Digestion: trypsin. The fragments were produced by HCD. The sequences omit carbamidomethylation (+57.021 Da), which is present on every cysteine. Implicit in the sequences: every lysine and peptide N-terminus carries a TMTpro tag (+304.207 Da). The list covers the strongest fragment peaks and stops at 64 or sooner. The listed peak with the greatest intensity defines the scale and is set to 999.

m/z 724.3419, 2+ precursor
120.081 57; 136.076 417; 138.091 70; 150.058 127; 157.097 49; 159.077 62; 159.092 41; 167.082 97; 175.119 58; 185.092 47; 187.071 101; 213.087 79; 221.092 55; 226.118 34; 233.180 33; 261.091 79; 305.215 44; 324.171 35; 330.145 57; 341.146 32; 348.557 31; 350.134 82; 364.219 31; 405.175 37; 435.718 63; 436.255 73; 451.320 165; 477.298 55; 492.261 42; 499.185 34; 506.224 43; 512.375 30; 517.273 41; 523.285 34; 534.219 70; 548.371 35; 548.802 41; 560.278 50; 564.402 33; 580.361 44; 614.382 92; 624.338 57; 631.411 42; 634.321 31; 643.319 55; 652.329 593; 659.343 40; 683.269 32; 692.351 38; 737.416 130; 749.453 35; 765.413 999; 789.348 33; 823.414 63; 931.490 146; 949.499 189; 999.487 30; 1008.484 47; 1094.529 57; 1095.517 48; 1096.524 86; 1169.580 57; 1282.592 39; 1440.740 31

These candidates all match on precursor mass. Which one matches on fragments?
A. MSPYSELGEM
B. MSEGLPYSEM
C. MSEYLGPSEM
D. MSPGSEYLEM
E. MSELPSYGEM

Best fit: E
Per candidate, the matched b and y ions number 5 for A, 5 for B, 5 for C, 4 for D and 9 for E.

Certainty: 99%
Annotated peaks: b4 = 765.413 | b3 = 652.329 | Y immonium = 136.076 | b6 = 949.499 | b6-H2O = 931.490 | a4 = 737.416 | y1 = 150.058 | int GE = 187.071 | int PS-H2O = 167.082 | int YGE = 350.134 | y2-H2O = 261.091 | b1 = 436.255 | int PSYGE = 534.219 | int GE-CO = 159.077 | b8 = 1169.580 | a3 = 624.338 | int YG = 221.092 | int PS-CO = 157.097 | int PS = 185.092 | cleaved tag = 305.215 | int PSYG = 405.175 | y4 = 499.185 | b2 = 523.285 | y6 = 683.269 | b3-H2O = 634.321